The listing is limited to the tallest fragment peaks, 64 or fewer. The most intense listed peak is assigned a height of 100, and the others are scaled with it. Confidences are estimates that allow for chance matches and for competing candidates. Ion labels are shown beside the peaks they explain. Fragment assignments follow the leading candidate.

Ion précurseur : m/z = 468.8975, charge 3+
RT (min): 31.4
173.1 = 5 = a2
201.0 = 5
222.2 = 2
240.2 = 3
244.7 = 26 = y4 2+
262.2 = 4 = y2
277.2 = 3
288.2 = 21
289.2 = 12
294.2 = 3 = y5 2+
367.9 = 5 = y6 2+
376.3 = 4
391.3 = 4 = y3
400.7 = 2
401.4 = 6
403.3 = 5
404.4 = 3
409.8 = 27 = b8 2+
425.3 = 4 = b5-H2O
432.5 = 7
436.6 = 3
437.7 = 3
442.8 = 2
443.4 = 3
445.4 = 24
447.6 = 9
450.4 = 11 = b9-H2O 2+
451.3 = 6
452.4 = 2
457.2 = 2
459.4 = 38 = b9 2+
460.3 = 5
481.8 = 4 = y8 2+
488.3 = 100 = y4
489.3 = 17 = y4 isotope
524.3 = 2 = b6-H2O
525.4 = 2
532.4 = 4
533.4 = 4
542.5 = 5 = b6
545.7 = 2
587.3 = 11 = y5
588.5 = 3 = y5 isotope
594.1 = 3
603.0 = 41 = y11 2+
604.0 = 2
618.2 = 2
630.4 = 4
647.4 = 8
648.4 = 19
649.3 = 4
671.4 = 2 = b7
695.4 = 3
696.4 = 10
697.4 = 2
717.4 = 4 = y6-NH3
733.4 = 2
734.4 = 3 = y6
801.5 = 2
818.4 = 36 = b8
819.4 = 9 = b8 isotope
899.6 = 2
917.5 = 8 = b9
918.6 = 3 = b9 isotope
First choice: TVNGAVEM[Oxidation]VPESR
Est. probability: 0.99
Alternative assignments: n/a
Elemental formula: C57H97N17O22S | Calculated mass: 1403.6715 Da | Error: -0.6 ppm | Backbone bonds with an ion: 8 of 12 | Protein match: DNA-directed RNA polymerase subunit beta (rpoB, Q18CF1) | Position in protein: 616-628 | Species: Clostridioides difficile

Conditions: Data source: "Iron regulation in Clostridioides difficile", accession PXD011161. Sample: Clostridioides difficile 050-P50-2011. Experimental condition: material: cells (cytoplasmic proteome); genotype: wild type; treatment: low iron; dose: 0.2 µM iron; time: exponential growth phase; medium: Clostridium difficile minimal medium (CDMM). enzyme=trypsin. Acquisition details: instrument LTQ Orbitrap Elite, fragmentation CID. The fragment scans are low resolution (about ±0.5 m/z).